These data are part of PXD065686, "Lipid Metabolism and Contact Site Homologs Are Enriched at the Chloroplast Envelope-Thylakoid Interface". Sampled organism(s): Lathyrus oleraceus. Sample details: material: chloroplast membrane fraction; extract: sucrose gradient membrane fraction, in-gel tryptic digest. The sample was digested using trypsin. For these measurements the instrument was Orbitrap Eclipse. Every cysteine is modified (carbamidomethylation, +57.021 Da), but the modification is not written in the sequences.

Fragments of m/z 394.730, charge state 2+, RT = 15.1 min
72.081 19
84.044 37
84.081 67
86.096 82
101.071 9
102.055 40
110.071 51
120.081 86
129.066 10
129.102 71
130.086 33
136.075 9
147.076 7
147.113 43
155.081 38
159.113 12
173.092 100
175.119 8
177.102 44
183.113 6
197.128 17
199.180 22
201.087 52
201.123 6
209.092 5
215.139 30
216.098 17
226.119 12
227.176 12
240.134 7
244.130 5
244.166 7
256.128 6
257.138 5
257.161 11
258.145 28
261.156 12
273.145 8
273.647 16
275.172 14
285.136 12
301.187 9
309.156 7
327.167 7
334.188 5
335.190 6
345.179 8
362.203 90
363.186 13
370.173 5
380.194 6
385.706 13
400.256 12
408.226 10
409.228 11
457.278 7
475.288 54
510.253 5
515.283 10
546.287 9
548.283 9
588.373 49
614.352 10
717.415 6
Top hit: AEIISQK [firm]
PTMs: none; Backbone bonds with an ion: 6 of 6; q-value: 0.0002
Assigned peaks:
72.081 19 none
84.044 37 immonium E-H2O
84.081 67 immonium K-NH3
86.096 82 immonium L/I
101.071 9 immonium Q
102.055 40 immonium E
110.071 51 none
120.081 86 none
129.066 10 none
129.102 71 y1-H2O
130.086 33 y1-NH3
136.075 9 none
147.076 7 none
147.113 43 y1
155.081 38 none
159.113 12 none
173.092 100 a2
175.119 8 none
177.102 44 none
183.113 6 none
197.128 17 none
199.180 22 none
201.087 52 b2
201.123 6 none
209.092 5 none
215.139 30 none
216.098 17 none
226.119 12 none
227.176 12 none
240.134 7 none
244.130 5 none
244.166 7 none
256.128 6 none
257.138 5 none
257.161 11 y2-H2O
258.145 28 y2-NH3
261.156 12 none
273.145 8 none
273.647 16 none
275.172 14 y2
285.136 12 none
301.187 9 none
309.156 7 none
327.167 7 none
334.188 5 none
335.190 6 none
345.179 8 y3-NH3
362.203 90 y3
363.186 13 none
370.173 5 none
380.194 6 none
385.706 13 none
400.256 12 none
408.226 10 none
409.228 11 none
457.278 7 y4-H2O
475.288 54 y4
510.253 5 none
515.283 10 none
546.287 9 none
548.283 9 none
588.373 49 y5
614.352 10 none
717.415 6 y6